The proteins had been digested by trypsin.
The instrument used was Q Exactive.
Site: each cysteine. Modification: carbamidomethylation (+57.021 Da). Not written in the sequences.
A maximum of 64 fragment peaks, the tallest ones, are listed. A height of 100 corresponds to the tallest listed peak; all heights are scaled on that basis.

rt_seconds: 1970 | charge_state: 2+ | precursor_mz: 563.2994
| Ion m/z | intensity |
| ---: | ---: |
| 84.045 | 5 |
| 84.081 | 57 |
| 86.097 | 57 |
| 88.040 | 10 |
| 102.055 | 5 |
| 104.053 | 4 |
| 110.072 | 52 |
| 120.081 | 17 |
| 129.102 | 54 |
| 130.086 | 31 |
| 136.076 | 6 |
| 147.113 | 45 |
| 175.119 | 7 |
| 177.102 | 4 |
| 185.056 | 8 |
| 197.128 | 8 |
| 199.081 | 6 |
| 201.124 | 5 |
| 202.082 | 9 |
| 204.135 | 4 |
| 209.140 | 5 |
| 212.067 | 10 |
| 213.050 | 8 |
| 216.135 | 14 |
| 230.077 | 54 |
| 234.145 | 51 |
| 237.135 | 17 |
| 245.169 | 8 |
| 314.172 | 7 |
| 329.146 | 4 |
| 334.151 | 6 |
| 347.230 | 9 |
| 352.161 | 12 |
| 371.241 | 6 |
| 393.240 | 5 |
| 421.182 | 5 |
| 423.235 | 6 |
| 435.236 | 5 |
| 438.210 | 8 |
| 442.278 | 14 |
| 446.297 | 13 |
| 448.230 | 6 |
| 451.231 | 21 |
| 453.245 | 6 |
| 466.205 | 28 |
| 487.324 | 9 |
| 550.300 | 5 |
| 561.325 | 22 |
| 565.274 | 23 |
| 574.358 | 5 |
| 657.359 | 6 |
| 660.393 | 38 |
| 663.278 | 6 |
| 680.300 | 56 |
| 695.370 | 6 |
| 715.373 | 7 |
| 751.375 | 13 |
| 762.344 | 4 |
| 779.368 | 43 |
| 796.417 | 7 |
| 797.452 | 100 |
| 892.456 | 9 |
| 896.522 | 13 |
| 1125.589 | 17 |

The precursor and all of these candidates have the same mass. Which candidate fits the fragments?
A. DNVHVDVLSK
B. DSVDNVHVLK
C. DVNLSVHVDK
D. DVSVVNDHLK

A, peptide DNVHVDVLSK.

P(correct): 0.99
Fragment assignments:
  147.113 y1
  234.145 y2
  347.230 y3
  446.297 y4
  561.325 y5
  660.393 y6
  797.452 y7
  896.522 y8
  230.077 b2
  329.146 b3
  466.205 b4
  565.274 b5
  680.300 b6
  779.368 b7
  892.456 b8
  129.102 y1-18
  130.086 y1-17
  216.135 y2-18
  212.067 b2-18
  213.050 b2-17
  663.278 b6-17
  762.344 b7-17
  88.040 a1
  202.082 a2
  438.210 a4
  751.375 a7
  1125.589 precursor
  201.124 LS internal
  209.140 VH-28 internal
  237.135 VH internal
  314.172 VDV internal
  352.161 HVD internal
  451.231 VHVD internal
  84.081 imm. K-17
  86.097 imm. L/I
  110.072 imm. H